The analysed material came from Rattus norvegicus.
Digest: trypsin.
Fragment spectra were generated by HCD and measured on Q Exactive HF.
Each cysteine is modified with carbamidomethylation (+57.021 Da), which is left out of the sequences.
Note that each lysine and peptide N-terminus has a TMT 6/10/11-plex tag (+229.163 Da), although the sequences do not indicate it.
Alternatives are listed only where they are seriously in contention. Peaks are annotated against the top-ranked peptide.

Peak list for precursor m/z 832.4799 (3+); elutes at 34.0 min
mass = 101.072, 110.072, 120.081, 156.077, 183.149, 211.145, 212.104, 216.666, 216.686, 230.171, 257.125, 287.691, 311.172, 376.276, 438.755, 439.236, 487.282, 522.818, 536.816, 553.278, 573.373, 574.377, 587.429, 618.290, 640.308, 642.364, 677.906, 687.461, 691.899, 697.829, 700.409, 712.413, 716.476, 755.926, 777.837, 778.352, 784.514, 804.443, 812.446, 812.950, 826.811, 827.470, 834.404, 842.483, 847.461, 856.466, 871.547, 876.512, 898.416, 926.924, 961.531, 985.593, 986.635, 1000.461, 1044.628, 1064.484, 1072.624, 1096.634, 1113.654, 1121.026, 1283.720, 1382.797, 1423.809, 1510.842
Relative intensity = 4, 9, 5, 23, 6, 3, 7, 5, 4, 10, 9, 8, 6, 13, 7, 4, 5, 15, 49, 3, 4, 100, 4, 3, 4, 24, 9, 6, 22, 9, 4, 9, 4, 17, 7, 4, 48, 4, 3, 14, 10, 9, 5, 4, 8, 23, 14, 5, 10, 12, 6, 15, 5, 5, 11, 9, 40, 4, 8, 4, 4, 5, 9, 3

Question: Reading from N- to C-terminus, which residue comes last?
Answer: That is lysine (K).

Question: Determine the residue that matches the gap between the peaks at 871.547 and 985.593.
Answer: Difference 114.046, in line with asparagine (N) (residue mass 114.043).

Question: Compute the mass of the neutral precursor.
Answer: Evaluating 3 × (m/z − 1.00728) gives 2494.418 Da.

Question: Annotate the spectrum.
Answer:
376.276 y1
574.377 y3
287.691 y3^2
687.461 y4
784.514 y5
871.547 y6
985.593 y7
1113.654 y8
1423.809 y11
712.413 y11^2
587.429 b1
716.476 b2
438.755 b3^2
487.282 b4^2
1072.624 b5
536.816 b5^2
1283.720 b7
642.364 b7^2
1382.797 b8
691.899 b8^2
1510.842 b9
755.926 b9^2
812.950 b10^2
856.466 b11^2
961.531 b13^2
804.443 b10-NH3^2
847.461 b11-H2O^2
1044.628 a5
826.811 precursor-NH3^3
183.149 int. PI-CO
211.145 int. PI
212.104 int. PN
311.172 int. VPN
553.278 int. PNVQN
640.308 int. PNVQNS
101.072 Q immonium
230.171 cleaved tag

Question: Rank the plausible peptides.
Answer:
#1 KECPVPNVQNSPIPTK	confident

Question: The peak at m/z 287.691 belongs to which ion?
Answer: m/z 287.691, ion y3^2, the last 3 residues (PTK), charge 2+.

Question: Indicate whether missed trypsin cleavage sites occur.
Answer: Yes; the enzyme missed 1, after K1.

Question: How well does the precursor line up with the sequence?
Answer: With a calculated m/z of 832.4801, the error comes to -0.3 ppm.

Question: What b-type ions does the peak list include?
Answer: b1, b2, b3, b4, b5, b7, b8, b9, b10, b11 and b13.